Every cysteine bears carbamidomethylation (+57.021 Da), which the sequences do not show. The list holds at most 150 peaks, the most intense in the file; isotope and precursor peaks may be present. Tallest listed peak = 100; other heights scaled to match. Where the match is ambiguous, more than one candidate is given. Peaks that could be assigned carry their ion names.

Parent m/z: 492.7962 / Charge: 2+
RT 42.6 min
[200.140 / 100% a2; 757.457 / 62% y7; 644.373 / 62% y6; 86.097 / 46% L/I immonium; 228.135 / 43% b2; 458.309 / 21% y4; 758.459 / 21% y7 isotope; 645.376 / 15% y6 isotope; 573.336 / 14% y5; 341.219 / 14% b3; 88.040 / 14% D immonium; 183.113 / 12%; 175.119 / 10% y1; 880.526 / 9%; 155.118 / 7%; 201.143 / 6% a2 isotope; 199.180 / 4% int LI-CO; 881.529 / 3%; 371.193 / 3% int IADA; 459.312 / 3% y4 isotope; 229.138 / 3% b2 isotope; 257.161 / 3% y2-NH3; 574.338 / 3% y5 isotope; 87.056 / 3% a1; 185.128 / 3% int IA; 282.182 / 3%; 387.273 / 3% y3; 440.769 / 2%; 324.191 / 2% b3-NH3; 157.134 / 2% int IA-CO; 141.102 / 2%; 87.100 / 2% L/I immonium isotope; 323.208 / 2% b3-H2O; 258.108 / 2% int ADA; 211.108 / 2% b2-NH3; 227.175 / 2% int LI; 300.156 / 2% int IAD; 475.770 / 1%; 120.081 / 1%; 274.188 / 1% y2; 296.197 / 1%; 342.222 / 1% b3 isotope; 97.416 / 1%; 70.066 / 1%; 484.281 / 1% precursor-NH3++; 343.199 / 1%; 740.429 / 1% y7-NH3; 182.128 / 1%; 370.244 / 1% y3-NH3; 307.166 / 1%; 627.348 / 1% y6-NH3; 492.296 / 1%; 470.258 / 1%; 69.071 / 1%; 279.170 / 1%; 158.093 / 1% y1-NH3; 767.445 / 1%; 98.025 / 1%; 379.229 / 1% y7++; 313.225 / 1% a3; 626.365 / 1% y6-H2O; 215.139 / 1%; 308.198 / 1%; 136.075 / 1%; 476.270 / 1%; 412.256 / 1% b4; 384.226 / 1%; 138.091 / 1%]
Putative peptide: NLIADAIVR - 99%
Precursor error: +1.5 ppm
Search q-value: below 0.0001
Taxon: Photorhabdus laumondii
Observed mass: 983.578 Da

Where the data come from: This sample is of Photorhabdus laumondii origin. The proteins were cleaved with trypsin. The spectra were recorded on Q Exactive.